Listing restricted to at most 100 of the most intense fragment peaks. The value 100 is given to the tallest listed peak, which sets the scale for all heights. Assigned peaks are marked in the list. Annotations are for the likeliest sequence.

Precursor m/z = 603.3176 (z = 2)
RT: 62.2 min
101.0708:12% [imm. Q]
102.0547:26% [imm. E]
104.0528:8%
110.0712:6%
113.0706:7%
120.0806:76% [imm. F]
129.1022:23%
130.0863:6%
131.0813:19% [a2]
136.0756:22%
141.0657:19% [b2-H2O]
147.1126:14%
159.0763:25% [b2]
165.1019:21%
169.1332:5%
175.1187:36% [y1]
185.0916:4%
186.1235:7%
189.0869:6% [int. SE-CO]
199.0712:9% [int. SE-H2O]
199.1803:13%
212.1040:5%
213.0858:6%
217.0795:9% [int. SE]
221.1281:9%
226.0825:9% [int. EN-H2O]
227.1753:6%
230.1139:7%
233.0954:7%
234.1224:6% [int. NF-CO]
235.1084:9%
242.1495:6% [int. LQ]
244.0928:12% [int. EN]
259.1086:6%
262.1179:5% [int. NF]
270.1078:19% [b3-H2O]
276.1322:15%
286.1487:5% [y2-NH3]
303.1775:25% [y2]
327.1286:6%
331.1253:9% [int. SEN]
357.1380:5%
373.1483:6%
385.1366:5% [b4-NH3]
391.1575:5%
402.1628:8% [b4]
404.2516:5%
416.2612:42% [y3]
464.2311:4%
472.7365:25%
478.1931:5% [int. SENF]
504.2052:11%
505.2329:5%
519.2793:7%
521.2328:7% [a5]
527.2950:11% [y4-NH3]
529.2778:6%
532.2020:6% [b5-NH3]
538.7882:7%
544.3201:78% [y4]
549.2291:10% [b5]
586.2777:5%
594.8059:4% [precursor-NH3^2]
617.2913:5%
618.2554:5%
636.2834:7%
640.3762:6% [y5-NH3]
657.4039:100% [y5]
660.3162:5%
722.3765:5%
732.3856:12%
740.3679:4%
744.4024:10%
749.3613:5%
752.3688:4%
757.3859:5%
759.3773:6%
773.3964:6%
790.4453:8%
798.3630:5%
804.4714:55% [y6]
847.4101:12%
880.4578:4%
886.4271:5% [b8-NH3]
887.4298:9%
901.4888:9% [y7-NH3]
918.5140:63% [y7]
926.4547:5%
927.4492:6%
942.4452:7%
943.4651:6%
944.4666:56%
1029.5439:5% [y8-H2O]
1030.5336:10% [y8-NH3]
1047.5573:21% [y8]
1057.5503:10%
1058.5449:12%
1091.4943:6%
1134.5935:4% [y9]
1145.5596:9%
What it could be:
  ASENFLQLQR: confident
PTMs: none; Error: +0.5 ppm; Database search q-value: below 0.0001; Neutral mass: 1204.621 Da; Residues whose order the peaks leave open: none
Apparently also in the isolation window: FQQTMILPDNVDKEK [z=3] - 147.1126 y1 | 276.1322 b2 | 404.2516 y3 | 519.2793 y4 | 636.2834 b5 | 732.3856 y6 | 749.3613 b6 | 847.4101 y7 | 944.4666 y8 | 1057.5503 y9

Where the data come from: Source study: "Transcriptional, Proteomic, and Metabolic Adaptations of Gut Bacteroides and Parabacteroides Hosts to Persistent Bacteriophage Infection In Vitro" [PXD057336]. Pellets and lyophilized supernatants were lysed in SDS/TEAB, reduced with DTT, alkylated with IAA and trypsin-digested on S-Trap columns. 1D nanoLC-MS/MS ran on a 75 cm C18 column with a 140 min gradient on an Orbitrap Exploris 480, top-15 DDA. Cleavage enzyme: trypsin. Acquisition details: instrument Orbitrap Exploris 480, fragmentation HCD.